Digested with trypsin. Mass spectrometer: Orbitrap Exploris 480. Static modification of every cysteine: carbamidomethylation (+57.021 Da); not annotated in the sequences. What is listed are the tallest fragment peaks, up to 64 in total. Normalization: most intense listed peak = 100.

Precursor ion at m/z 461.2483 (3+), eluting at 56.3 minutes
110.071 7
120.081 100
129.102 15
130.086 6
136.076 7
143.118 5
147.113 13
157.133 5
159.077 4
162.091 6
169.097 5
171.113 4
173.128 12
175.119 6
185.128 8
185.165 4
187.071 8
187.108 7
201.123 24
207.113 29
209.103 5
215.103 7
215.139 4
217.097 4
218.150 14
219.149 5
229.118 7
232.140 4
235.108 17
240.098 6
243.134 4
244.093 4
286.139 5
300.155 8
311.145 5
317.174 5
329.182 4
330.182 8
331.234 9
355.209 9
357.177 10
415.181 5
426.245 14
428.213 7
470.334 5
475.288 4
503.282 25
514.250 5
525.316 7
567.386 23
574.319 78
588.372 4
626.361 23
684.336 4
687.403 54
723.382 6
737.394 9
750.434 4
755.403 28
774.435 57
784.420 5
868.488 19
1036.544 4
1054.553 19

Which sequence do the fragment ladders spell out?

Given a precursor m/z of 461.2483 and a charge of 3+, the neutral mass equals 1380.723 Da.

y ladder (C-terminus first), start = water + proton (19.018):
y1 147.113: +128.095 = K
y2 218.150: +71.037 = A
y3 355.209: +137.059 = H
y4 426.245: +71.036 = A
y5 525.316: +99.071 = V
y6 626.361: +101.045 = T
y7 755.403: +129.042 = E
y8 868.488: +113.085 = L/I
y 1054.553: +186.065 = a gap (could be W, or A + D, or E + G, in either order)
Step from the last y ion to MH+: 327.18 = a gap of unknown composition

From a start of one proton (1.007), the b ions read from the N-terminal end:
b2 215.103: +214.096 = a gap (could be D + V, in either order)
b 514.250: +299.147 = a gap (could be L/I + W, in either order)

Across the two ladders, b 215.103 to the complement of y 1054.553: 113.08 = L/I

Sequence with mass gaps: {214.096}L{186.065}LETVAHAK. Leu and Ile weigh the same, so both are written L.

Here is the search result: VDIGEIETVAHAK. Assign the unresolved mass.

214.096: VD, 214.095 by calculation
186.065: GE, 186.064 by calculation
Calculated mass 1380.725 Da; observed 1380.723 Da.

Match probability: 99%
Assignments: y7 at 755.403 | y2-NH3 at 201.123 | y6 at 626.361 | y8 at 868.488 | y10 at 1054.553 | y1-H2O at 129.102 | y2 at 218.150 | y4 at 426.245 | y1 at 147.113 | y7-H2O at 737.394 | y3 at 355.209 | internal-IGE at 300.155 | y5 at 525.316 | b2 at 215.103 | imm(H) at 110.071 | a2 at 187.108 | y1-NH3 at 130.086 | internal-DIG at 286.139 | b5 at 514.250 | internal-DIGE at 415.181 | y10-H2O at 1036.544